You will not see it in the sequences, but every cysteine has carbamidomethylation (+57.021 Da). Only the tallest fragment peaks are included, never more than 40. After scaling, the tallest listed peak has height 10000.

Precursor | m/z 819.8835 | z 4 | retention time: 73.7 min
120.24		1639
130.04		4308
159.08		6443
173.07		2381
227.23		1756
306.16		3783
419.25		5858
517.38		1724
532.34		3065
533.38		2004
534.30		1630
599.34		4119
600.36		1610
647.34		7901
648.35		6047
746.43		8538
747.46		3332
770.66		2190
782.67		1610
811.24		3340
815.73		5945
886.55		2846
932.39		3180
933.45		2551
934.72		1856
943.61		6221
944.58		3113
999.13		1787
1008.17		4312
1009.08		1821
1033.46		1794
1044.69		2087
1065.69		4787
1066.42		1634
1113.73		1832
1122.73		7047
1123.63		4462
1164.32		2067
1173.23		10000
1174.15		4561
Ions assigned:
  943.61 y_16^2
  1008.17 y_17^2 +E
  1065.69 y_18^2 +D
  1122.73 y_19^2 +N
  1173.23 y_20^2 +T
  782.67 y_20^3
  599.34 b_6
  746.43 b_7 +F
  932.39 b_8 +W
  1033.46 b_9 +T
  517.38 b_9^2
  934.72 y_16-H2O^2
  999.13 y_17-H2O^2
  1113.73 y_19-H2O^2
  815.73 parent-H2O^4
  120.24 imm F
  159.08 imm W
  600.36 b_6 M+1
  747.46 b_7 M+1
Possible identities:
1) RGTGINFWTNDEDETDVSEEVKEALHER (prob. 90%)
Monoisotopic mass: 3275.4967 Da; Bonds covered: 7 of 27; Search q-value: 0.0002; Protein match: Protein phosphatase 1 regulatory subunit 12B (Ppp1r12b, Q8BG95)

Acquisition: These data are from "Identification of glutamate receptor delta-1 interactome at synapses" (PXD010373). Sample from Mus musculus. Experimental condition: strain: Swiss; material: brain synaptic membrane fraction; time: postnatal day 15; extract: immunoprecipitation, on-bead tryptic digest. Digested with trypsin. Instrument used: Orbitrap Fusion Lumos. Fragmentation used: HCD. Fragment masses are of low resolution, good to about 0.5 m/z.